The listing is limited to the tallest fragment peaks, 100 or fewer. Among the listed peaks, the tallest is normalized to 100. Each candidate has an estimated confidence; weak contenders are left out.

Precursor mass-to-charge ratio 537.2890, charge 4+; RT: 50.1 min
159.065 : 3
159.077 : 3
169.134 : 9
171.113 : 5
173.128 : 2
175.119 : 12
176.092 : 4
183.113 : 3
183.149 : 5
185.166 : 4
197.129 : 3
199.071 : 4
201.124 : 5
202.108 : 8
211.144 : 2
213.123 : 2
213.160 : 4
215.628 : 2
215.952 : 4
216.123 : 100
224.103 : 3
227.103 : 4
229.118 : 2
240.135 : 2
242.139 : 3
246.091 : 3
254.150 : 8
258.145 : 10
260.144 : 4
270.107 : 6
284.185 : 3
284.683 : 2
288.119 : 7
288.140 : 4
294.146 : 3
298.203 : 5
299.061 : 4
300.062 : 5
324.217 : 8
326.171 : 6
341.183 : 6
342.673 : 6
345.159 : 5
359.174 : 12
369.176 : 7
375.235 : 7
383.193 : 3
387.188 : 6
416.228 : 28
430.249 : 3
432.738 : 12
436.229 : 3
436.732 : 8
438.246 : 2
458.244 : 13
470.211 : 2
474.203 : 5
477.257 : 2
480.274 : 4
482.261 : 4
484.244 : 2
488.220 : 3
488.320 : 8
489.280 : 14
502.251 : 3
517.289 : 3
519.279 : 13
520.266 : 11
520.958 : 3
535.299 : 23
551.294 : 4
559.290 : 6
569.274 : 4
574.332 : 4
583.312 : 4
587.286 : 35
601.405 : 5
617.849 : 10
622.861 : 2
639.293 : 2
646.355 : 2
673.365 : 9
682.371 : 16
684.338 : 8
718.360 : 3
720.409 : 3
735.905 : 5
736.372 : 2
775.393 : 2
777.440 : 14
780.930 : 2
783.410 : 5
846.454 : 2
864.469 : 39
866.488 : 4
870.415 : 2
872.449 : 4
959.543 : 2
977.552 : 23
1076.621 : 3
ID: LC[Propionamide]AVEPVESAVLSGGKPGPHK (75%)
Precursor neutral mass: 2145.127 Da
Identified fragments: 438.246 [y4], 535.299 [y5], 720.409 [y7], 777.440 [y8], 864.469 [y9], 432.738 [y9++], 977.552 [y10], 489.280 [y10++], 1076.621 [y11], 574.332 [y12++], 617.849 [y13++], 682.371 [y14++], 288.140 [b2], 359.174 [b3], 458.244 [b4], 587.286 [b5], 684.338 [b6], 783.410 [b7], 846.454 [y9-H2O], 959.543 [y10-H2O], 480.274 [y10-H2O++], 673.365 [y14-H2O++], 569.274 [b5-H2O], 260.144 [a2], 430.249 [a4], 559.290 [a5], 240.135 [internal SAV-H2O], 258.145 [internal SAV], 270.107 [internal ESA-H2O], 288.119 [internal ESA], 326.171 [internal VEP], 345.159 [internal C[Propionamide]AV], 387.188 [internal VESA], 474.203 [internal C[Propionamide]AVE], 583.312 [internal PVESAV]

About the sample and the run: The sample was sourced from Ectocarpus siliculosus. Sample details: strain: Ec32; material: histones from isolated nuclei; extract: acid-extracted histones, SDS-PAGE gel band, protease digest. The digestion used trypsin. Spectra were recorded on Q Exactive HF-X using HCD fragmentation.